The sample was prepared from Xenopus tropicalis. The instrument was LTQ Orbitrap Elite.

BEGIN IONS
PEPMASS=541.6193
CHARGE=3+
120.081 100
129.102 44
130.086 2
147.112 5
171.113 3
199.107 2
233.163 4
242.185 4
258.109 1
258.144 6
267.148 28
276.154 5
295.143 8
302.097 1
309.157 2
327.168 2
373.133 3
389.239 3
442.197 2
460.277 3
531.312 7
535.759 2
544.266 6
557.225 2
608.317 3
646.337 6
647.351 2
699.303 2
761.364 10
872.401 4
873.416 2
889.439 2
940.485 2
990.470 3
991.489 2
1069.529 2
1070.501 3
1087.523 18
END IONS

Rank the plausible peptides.
1) FFIKPTQN[Deamidated]DAAIEK: near certain, 98%

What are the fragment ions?
  120.081 imm F
  129.102 y1-H2O
  130.086 y1-NH3
  147.112 y1
  171.113 int(PT-CO)
  199.107 int(PT)
  242.185 int(IK)
  258.109 int(DAA)
  258.144 y2-H2O
  267.148 a2
  276.154 y2
  295.143 b2
  302.097 int(N[Deamidated]DA)
  309.157 int(PTQ-H2O)
  327.168 int(PTQ)
  373.133 int(N[Deamidated]DAA)
  389.239 y3
  442.197 int(PTQN[Deamidated])
  460.277 y4
  531.312 y5
  544.266 y10²⁺
  557.225 int(PTQN[Deamidated]D)
  608.317 y11²⁺
  646.337 y6
  647.351 y6 M+1
  761.364 y7
  872.401 y8-NH3
  873.416 y8-NH3 M+1
  990.470 y9
  991.489 y9 M+1
  1070.501 y10-NH3
  1087.523 y10

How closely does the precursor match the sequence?
Theory gives m/z 541.6190; the error is then +0.6 ppm.

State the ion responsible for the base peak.
Ion: imm F. m/z: 120.081. Corresponds to the immonium ion of phenylalanine.